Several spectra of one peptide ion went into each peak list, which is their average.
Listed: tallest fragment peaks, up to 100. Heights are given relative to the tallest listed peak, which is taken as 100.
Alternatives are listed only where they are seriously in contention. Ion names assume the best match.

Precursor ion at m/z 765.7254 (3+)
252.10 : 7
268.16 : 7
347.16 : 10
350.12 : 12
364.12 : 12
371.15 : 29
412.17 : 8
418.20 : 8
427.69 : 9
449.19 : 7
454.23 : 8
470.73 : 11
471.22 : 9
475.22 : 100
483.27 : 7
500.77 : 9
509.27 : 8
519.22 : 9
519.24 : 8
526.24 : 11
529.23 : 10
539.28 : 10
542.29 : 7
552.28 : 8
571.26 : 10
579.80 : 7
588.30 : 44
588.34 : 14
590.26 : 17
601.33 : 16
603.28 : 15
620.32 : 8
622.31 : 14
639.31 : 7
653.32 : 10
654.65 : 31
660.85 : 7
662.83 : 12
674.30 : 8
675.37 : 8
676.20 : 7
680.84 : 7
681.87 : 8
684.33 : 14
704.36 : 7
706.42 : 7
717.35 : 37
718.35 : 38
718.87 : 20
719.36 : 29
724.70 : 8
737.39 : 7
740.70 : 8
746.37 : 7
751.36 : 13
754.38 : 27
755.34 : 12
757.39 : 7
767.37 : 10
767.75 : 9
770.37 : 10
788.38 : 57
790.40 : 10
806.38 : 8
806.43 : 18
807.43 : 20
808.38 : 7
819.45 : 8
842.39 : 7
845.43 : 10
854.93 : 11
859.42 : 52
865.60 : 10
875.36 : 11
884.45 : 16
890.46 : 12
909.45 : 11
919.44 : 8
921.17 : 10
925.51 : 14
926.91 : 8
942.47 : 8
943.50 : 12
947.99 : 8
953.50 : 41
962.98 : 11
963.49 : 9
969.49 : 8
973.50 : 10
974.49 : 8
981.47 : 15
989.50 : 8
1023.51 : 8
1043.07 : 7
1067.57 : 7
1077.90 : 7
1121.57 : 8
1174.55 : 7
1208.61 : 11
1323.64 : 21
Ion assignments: {"347.16": "y3", "418.20": "y4", "475.22": "y5", "588.30": "y6", "717.35": "y7", "788.38": "y8", "859.42": "y9", "1174.55": "y12", "962.98": "y20²⁺", "622.31": "b7", "806.43": "b9", "953.50": "b10", "1121.57": "b12", "1208.61": "b13", "1323.64": "b14", "571.26": "y6-NH3", "770.37": "y8-H2O", "842.39": "y9-NH3", "662.83": "y14-H2O²⁺", "925.51": "a10", "268.16": "int(GPI)", "371.15": "int(PASD)", "963.49": "y20²⁺ iso1"}
Ranked matches:
1. ALGEPGPIAFPASDLAAELGADGR [0.99]
PTMs: none
Share of listed intensity explained: 39%
Residues whose order the peaks leave open: A1-E4, P5-P7, I8-A9, P11-A12, D22-R24

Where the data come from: The sample was obtained from Zea mays. Method used for fragmentation: CID.